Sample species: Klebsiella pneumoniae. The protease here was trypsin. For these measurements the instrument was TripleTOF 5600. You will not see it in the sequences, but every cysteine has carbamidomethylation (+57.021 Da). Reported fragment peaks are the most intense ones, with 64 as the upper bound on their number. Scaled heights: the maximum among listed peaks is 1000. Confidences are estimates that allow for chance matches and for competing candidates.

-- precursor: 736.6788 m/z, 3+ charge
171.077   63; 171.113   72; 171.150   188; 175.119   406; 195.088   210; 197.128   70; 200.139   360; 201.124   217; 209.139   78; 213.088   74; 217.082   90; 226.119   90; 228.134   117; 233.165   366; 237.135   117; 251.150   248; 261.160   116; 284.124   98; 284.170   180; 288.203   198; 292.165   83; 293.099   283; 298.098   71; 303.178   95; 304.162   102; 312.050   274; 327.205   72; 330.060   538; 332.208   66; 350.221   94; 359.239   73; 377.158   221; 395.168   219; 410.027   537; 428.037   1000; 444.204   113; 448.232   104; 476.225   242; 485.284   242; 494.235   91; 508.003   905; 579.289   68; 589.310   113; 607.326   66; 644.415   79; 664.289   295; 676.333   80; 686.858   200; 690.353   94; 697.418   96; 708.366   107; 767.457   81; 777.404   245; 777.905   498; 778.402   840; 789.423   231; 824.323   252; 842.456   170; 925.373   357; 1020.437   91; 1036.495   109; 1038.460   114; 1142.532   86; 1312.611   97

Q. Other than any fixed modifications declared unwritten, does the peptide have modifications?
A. No modifications to list.

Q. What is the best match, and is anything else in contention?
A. EQHVITVFTDITCGYCHK
Chance of being right: 0.99

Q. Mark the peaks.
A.
y2: 284.170
b5++: 304.162
int. HVI: 350.221
b3-H2O: 377.158
b3: 395.168
y3: 444.204
b4-H2O: 476.225
b4: 494.235
b5-H2O: 589.310
b5: 607.326
y5: 664.289
b6-H2O: 690.353
b6: 708.366
b7-H2O: 789.423
y6: 824.323
y7: 925.373
y8-H2O: 1020.437
y8: 1038.460

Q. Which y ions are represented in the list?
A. y2, y3, y5, y6, y7 and y8.

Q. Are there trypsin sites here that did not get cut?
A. Missed cleavages: none.

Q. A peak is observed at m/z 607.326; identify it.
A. m/z 607.326: b5, the first 5 residues (EQHVI), charge 1+.